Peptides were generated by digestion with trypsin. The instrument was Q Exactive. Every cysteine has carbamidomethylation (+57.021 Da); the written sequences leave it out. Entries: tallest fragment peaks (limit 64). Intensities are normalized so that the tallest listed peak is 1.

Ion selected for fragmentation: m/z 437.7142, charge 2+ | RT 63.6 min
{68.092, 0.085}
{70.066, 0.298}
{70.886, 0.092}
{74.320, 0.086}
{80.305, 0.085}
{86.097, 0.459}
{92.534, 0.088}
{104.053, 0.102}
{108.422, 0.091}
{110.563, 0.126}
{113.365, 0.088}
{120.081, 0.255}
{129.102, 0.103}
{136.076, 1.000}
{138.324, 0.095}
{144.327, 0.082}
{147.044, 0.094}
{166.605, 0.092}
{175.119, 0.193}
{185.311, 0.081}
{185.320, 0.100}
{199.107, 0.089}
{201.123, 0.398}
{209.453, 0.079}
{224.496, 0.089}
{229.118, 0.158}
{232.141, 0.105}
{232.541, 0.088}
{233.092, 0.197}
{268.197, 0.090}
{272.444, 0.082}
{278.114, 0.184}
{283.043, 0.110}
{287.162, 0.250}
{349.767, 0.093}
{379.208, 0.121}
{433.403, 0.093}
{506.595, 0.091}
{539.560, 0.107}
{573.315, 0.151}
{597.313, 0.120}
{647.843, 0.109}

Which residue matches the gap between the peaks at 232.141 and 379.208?
Gap of 147.067 observed, consistent with residue mass 147.068 for phenylalanine (F).

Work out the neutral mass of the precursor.
First m/z − 1.00728, then × 2: 873.414 Da.

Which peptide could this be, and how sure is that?
1. YNAFFGR (confidence 95%)

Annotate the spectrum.
136.08 -> imm. Y; 120.08 -> imm. F; 175.12 -> y1; 278.11 -> b2; 379.21 -> y3; 597.31 -> y5; 232.14 -> y2

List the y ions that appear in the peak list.
y1, y2, y3 and y5.

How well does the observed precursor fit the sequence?
Calculated m/z 437.7139 implies an error of +0.6 ppm.

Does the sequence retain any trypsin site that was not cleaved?
There are none.

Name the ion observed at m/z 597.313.
m/z 597.313 corresponds to y5, i.e. the last 5 residues (AFFGR), charge 1+.